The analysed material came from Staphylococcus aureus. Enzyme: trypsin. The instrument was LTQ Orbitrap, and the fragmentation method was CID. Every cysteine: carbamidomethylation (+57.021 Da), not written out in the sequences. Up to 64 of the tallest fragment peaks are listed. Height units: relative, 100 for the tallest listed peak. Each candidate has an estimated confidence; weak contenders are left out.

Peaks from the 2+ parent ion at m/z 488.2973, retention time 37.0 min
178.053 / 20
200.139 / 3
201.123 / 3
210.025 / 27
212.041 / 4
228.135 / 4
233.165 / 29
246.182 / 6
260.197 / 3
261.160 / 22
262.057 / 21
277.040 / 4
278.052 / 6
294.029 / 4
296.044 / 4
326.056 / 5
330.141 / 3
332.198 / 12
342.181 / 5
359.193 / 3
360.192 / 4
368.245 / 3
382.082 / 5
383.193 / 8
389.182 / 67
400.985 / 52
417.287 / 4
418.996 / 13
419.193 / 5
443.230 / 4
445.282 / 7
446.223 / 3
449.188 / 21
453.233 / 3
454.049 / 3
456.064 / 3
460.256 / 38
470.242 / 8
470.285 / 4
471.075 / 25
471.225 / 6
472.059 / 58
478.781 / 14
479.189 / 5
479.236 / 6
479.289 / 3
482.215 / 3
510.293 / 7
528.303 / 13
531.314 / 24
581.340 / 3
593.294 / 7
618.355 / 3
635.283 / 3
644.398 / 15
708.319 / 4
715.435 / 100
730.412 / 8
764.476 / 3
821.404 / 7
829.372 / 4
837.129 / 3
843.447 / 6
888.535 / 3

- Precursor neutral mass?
  The expression (m/z − 1.00728) × 2 evaluates to 974.580 Da.

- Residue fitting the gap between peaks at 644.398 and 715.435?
  The gap comes to 71.037. The residue that fits is alanine (A), residue mass 71.037.

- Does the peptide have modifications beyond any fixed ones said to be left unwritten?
  No reportable modification.

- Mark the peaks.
  246.18 is y2 +VK | 531.31 is y5 +GLD | 644.40 is y6 +L | 715.44 is y7 +A | 261.16 is b2 +FI | 332.20 is b3 +A | 445.28 is b4 +L | 730.41 is b7 +GLD | 233.17 is a2 | 417.29 is a4 | 479.29 is parent-H2O 2+

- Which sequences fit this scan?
  1) FIALGLDVK [95%]

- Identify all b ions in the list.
  b2, b3, b4 and b7.